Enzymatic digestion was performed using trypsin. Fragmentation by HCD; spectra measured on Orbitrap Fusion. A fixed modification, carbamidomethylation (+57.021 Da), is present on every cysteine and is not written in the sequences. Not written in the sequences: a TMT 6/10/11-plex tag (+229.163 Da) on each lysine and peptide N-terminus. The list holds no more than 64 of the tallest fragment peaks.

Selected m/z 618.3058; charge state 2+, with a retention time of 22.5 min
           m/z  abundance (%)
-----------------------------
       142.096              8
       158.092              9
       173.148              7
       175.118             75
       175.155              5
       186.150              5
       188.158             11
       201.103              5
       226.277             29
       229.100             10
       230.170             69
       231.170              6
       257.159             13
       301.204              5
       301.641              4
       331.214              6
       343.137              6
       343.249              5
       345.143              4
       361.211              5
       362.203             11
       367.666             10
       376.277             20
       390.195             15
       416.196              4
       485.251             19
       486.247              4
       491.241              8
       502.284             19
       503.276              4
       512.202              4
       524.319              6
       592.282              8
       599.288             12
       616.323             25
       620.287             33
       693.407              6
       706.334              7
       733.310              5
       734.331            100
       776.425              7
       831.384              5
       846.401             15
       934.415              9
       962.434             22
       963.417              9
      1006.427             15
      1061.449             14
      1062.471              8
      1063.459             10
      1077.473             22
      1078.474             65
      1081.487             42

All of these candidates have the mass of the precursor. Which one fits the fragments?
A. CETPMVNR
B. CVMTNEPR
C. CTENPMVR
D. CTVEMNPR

Answer: C

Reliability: very high, 99%
Annotation:
y(1)-NH3	158.092
y(1)	175.118
int PM-CO	201.103
int PM	229.100
whole tag	230.170
y(2)-NH3	257.159
a(1)	362.203
b(1)	390.195
y(4)-NH3	485.251
b(2)	491.241
y(4)	502.284
y(5)-NH3	599.288
y(5)	616.323
b(3)	620.287
a(4)	706.334
b(4)	734.331
b(5)	831.384
y(7)	846.401
b(6)	962.434